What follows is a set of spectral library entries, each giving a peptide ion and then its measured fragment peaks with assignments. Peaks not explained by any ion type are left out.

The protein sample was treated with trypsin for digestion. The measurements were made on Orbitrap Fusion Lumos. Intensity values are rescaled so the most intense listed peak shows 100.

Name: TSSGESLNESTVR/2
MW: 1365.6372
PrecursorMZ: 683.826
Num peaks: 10
161.092 35 a2
175.119 78 y1
189.087 27 b2
274.101 17 internal-SGE
462.268 22 y4
705.351 69 y6
905.466 100 y8
1034.512 23 y9
1091.518 28 y10
1178.562 60 y11
Conf.: firm

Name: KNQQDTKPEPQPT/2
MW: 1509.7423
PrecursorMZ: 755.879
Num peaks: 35
199.107 12 y2-H2O
209.092 11 internal-PE-H2O
217.118 100 y2
225.135 4 b2-H2O
226.118 64 b2-NH3
227.103 14 internal-PE
243.110 9 internal-NQ
243.144 8 b2
324.155 6 internal-PEP
327.167 5 y3-H2O
425.204 19 y4-NH3
442.229 18 y4
452.214 14 internal-PEPQ
482.230 6 b4-NH3
526.259 8 b9-H2O^2+
597.260 10 b5-NH3
614.290 24 b5
639.312 8 b11-NH3^2+
647.823 13 b11^2+
668.324 17 y6
697.331 10 b6-H2O
698.306 8 b6-NH3
715.341 11 b6
825.428 8 b7-H2O
826.408 9 b7-NH3
843.430 32 b7
897.466 12 y8
1012.484 9 y9
1051.505 9 b9-H2O
1052.489 15 b9-NH3
1069.523 30 b9
1123.521 8 y10-NH3
1251.589 8 y11-NH3
1294.632 24 b11
1382.642 10 y12
Conf.: firm

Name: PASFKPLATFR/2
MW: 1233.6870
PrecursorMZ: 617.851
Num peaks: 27
120.081 4 immonium F
141.102 7 a2
158.092 1 y1-NH3
169.097 10 b2
175.119 7 y1
238.119 5 b3-H2O
256.130 14 b3
276.171 5 internal-FK
282.181 2 internal-PLA
375.203 6 a4
383.229 1 internal-PLAT
385.188 4 b4-H2O
403.198 3 b4
423.235 1 y3
494.273 3 y4
531.293 3 b5
607.356 3 y5
686.400 2 y6-H2O
687.384 4 y6-NH3
704.408 100 y6
814.490 1 y7-H2O
815.478 1 y7-NH3
832.503 23 y7
979.578 13 y8
1066.604 27 y9
1119.627 2 y10-H2O
1137.637 19 y10
Conf.: firm

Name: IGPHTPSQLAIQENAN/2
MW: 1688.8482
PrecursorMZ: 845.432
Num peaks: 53
157.133 3 internal-LA-CO
185.128 3 internal-LA
186.087 9 y2-H2O
187.071 3 y2-NH3
204.098 7 y2
207.123 2 internal-PH-CO
226.082 5 internal-EN-H2O
230.113 2 internal-QE-CO
235.119 6 internal-PH
239.114 2 internal-HT
240.098 4 internal-QE-H2O
242.149 8 internal-QL
244.093 4 internal-EN
258.108 10 internal-QE
292.140 3 internal-GPH
297.120 4 internal-ENA-H2O
301.114 4 y3-NH3
313.150 3 internal-PSQ
313.187 3 internal-QLA
315.130 4 internal-ENA
336.166 3 internal-PHT
354.141 6 internal-QEN-H2O
371.192 3 internal-IQE
372.151 6 internal-QEN
377.229 6 a4
393.189 6 internal-GPHT
405.225 7 b4
426.235 4 internal-PSQL
443.188 4 internal-QENA
478.278 6 a5
488.263 23 b5-H2O
497.272 7 internal-PSQLA
506.273 28 b5
557.235 4 y5-H2O
558.222 2 y5-NH3
610.357 4 internal-PSQLAI
672.347 4 b7-H2O
690.366 3 b7
790.424 6 a8
800.408 16 b8-H2O
818.417 49 b8
903.505 18 a9
913.491 7 b9-H2O
931.502 47 b9
974.542 9 a10
984.529 22 b10-H2O
1002.541 100 b10
1087.625 8 a11
1097.611 8 b11-H2O
1115.625 39 b11
1225.666 3 b12-H2O
1243.684 11 b12
1372.721 4 b13
Conf.: firm